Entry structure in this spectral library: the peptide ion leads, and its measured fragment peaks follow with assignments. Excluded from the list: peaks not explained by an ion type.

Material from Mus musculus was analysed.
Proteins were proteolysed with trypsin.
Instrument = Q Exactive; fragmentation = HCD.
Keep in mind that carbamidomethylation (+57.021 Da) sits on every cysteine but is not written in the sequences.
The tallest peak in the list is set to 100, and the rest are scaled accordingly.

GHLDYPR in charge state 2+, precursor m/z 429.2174
70.066 53 immonium P
86.097 100 immonium L/I
110.072 58 immonium H
136.076 9 immonium Y
167.093 16 a2
175.119 27 y1
195.088 43 b2
255.145 4 y2-NH3
272.173 4 y2
308.172 4 b3
400.704 4 y6^2
435.235 13 y3
550.263 10 y4
663.341 15 y5
Match probability: 99%

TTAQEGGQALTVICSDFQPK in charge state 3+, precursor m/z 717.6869
173.129 5 int(TV-CO)
175.108 8 a2
185.093 9 b2-H2O
185.166 17 int(VI-CO)
201.124 9 int(TV)
203.103 12 b2
213.161 4 int(VI)
243.110 4 int(GGQ)
244.166 48 y2
256.129 9 b3-H2O
274.121 5 int(IC)
276.134 4 int(FQ)
354.215 9 y3-H2O
355.199 14 y3-NH3
363.096 15 int(CSD)
372.225 9 y3
402.199 10 b4
441.196 4 y7^2
497.738 5 y8^2
510.168 5 int(CSDF)
519.292 22 y4
531.243 10 b5
634.322 10 y5
721.355 41 y6
773.344 26 b8
826.369 14 b9-H2O
844.380 41 b9
864.360 5 y7-NH3
881.385 100 y7
939.454 4 y17^2
957.461 5 b10
994.469 84 y8
1040.506 28 b11-H2O
1058.518 9 b11
1093.538 27 y9
1139.571 9 b12-H2O
1194.585 28 y10
1307.668 5 y11
Match probability: 99%